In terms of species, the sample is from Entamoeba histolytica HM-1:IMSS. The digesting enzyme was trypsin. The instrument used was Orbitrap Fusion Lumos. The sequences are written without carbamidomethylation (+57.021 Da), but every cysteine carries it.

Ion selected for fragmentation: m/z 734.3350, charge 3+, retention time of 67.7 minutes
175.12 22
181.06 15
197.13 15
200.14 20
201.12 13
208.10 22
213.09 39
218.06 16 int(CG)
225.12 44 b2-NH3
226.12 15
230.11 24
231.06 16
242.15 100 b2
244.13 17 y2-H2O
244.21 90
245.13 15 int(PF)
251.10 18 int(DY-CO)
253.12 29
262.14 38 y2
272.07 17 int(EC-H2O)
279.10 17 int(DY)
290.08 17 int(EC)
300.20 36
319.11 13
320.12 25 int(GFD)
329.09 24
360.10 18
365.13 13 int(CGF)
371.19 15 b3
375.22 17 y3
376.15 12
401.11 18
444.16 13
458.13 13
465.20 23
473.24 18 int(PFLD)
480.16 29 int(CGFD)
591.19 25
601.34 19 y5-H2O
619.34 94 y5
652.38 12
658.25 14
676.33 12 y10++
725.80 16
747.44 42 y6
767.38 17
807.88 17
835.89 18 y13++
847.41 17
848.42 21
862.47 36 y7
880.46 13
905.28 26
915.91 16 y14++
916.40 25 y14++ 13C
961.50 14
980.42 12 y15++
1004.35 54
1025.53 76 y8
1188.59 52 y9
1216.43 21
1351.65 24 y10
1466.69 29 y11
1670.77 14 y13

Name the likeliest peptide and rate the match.
1. LQECGFDYYYDKPFLDK (prob. 99%)

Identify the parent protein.
Alpha-amylase family protein (EHI_023360, C4LUP7), residues 280 to 296.

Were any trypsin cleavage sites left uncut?
No.